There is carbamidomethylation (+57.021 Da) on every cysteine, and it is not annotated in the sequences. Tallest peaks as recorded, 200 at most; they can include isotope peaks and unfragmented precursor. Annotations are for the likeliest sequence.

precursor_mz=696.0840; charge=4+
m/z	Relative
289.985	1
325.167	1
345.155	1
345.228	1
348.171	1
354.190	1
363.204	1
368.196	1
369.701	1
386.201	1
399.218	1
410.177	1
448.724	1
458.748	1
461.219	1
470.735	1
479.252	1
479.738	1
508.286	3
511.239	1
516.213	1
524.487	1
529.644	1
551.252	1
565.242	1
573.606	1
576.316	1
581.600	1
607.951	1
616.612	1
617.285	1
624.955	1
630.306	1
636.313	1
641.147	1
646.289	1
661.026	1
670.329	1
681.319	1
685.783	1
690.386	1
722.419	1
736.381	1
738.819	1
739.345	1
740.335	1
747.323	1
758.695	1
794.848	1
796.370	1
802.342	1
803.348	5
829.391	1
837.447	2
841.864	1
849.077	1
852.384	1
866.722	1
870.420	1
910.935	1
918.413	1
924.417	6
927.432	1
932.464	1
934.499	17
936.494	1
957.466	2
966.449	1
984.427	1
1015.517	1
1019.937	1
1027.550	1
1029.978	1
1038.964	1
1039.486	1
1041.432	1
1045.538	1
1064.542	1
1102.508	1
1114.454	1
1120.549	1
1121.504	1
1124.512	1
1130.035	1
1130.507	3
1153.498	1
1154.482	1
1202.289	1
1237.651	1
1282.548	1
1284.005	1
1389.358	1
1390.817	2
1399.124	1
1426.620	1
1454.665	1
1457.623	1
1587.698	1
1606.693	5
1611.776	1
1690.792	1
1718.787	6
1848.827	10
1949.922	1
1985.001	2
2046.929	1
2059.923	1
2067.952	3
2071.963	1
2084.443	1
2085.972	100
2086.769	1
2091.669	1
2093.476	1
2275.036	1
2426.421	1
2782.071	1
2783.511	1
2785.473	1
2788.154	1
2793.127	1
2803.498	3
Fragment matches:
ion	m/z
y(3)	345.23
b(8)(2+)	368.20
y(7)-H2O(2+)	458.75
y(4)	508.29
b(16)(3+)	573.61
b(17)(3+)	616.61
b(7)	636.31
y(5)	722.42
b(14)(2+)	738.82
b(20)(3+)	758.70
b(15)(2+)	803.35
y(6)	837.45
y(22)(3+)	849.08
b(17)(2+)	924.42
y(7)	934.50
y(8)-H2O	1045.54
b(11)	1153.50
b(15)-H2O	1587.70
a(16)	1690.79
b(16)	1718.79
y(16)	2046.93
b(19)	2059.92
Sequence: VHSPSGAVEECHVSELEPDK[+86.0368]YAVR (confidence 40%)

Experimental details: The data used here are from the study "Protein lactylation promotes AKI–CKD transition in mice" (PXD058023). Sampled organism(s): Mus musculus. The protease used was trypsin. Instrument used: timsTOF Pro. The software merged each recognised isotope cluster into one peak at charge 1.